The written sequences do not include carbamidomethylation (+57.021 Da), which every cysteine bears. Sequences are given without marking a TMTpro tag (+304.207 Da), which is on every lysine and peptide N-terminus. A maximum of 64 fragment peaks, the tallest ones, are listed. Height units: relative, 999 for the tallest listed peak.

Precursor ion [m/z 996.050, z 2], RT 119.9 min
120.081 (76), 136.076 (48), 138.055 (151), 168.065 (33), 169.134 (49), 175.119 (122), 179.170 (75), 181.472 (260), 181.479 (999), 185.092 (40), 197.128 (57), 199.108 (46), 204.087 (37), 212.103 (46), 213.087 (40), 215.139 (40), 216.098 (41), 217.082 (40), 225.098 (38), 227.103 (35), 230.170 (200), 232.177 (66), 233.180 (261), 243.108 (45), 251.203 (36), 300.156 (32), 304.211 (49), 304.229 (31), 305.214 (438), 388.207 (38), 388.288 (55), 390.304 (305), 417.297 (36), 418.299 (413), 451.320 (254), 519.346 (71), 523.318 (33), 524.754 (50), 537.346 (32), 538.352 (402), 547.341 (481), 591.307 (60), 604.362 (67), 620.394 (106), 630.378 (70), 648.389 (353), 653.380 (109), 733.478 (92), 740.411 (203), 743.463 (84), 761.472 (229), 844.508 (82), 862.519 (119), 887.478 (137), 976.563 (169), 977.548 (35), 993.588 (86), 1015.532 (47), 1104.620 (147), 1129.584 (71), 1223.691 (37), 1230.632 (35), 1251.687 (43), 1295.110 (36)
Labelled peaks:
  451.320 y1+ +K
  538.352 y2+ +S
  653.380 y3+ +D
  740.411 y4+ +S
  887.478 y5+ +F
  1015.532 y6+ +Q
  1129.584 y7+ +N
  1230.632 y8+ +T
  418.299 b1+ +L
  547.341 b2+ +E
  648.389 b3+ +T
  761.472 b4+ +L
  862.519 b5+ +T
  976.563 b6+ +N
  1104.620 b7+ +Q
  1251.687 b8+ +F
  630.378 b3-H2O+
  743.463 b4-H2O+
  844.508 b5-H2O+
  390.304 a1+
  519.346 a2+
  620.394 a3+
  733.478 a4+
  1223.691 a8+
  197.128 internal-TL-H2O
  215.139 internal-TL
  216.098 internal-TN
  243.108 internal-NQ
  120.081 immonium F
  305.214 whole tag
Likeliest peptide: LETLTNQFSDSK - high
Formula: C75[13C]14H145N17[15N]4O29; Calculated monoisotopic mass: 1990.0868 Da; Intensity explained: 59%; Cleavages seen: 11 of 11; Neutral mass: 1990.085 Da; Order taken from the database: none

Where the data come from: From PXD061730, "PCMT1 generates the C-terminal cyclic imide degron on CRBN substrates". The study's record names Homo sapiens and Mus musculus. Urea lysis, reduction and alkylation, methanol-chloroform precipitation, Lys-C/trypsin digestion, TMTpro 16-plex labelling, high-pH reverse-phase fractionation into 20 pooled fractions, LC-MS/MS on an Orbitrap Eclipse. Conditions of this sample: run type: fraction series; material: hippocampus; tmt channels: wild type and Crbn knockout mice (4 each); fraction: 14. Proteolytic enzyme: trypsin. How were the spectra acquired? On Orbitrap Eclipse, using HCD.